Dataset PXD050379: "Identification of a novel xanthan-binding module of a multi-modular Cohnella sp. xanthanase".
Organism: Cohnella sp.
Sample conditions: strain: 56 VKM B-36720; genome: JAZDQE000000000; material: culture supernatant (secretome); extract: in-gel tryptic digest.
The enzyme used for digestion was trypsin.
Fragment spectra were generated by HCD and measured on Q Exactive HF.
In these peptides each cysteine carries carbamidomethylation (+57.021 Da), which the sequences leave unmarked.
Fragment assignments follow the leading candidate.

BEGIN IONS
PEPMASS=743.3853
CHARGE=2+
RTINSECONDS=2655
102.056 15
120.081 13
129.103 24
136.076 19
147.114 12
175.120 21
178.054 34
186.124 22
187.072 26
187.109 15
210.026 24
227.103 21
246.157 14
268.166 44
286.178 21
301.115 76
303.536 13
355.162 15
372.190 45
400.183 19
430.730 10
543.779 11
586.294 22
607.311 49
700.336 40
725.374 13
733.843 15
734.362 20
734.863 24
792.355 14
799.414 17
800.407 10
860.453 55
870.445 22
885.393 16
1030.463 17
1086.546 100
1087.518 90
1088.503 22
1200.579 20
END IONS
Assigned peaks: 102.056 is immonium E, 175.120 is y1+, 187.109 is b2+, 246.157 is y2+, 268.166 is b3-H2O+, 286.178 is b3+, 355.162 is PGEA internal, 586.294 is y6+, 700.336 is y7+, 734.362 is precursor-H2O++, 734.863 is precursor-NH3++, 799.414 is y8+, 870.445 is y9+, 1030.463 is y10+, 1200.579 is y12+
Possible peptides:
* VSVLGCAVNGPGEAR - firm
Modified residues: only the fixed ones | Formula: C61H104N20O21S | Theoretical neutral mass: 1484.7406 Da | Mass error: +10.4 ppm | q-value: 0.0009 | Residues whose order the peaks leave open: V1-S2, L4-G5, G10-E13